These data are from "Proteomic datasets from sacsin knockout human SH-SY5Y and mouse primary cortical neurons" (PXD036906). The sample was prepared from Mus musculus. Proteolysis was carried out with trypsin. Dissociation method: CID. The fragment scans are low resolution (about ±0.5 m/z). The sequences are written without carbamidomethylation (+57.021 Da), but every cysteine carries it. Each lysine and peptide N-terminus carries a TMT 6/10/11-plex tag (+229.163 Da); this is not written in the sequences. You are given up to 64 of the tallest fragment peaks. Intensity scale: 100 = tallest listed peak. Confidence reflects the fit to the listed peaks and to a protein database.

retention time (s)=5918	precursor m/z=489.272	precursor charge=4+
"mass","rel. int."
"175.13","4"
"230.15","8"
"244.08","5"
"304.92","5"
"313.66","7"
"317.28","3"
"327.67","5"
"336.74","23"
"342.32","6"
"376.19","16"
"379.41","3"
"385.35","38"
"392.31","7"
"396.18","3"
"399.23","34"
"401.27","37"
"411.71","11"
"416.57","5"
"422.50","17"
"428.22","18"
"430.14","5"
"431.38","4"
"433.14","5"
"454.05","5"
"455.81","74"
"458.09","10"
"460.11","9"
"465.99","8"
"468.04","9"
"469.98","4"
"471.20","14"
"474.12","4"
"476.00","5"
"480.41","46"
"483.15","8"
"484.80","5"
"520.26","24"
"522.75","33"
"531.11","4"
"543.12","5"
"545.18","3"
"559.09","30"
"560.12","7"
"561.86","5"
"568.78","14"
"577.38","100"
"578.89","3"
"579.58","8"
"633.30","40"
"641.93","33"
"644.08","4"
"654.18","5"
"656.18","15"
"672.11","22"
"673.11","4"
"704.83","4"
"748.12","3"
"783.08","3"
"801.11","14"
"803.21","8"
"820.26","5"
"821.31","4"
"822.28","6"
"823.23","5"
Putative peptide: AEELENELNHLGK
Est. probability: 0.99
PTMs: only the fixed ones
Explained intensity: 63%
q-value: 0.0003
Protein match: Girdin (Ccdc88a, Q5SNZ0)
Protein positions: 627-639
Protein's organism: Mus musculus
Labelled peaks: y8(2+) 577.38 | y6(2+) 455.81 | y8(3+) 385.35 | b5(2+) 401.27 | y5(2+) 399.23 | y9(2+) 641.93 | b7(2+) 522.75 | b3 559.09 | y7(2+) 520.26 | b4(2+) 336.74 | b4 672.11 | y9(3+) 428.22 | y1 376.19 | y8-17(2+) or y8-18(2+) 568.78 | b5 801.11 | b6(2+) 458.09 | b3 M+1 560.12 | b4-18 654.18 | y2 433.14 | b2 430.14 | a3 531.11 | b4 M+1 673.11 | b10(2+) 704.83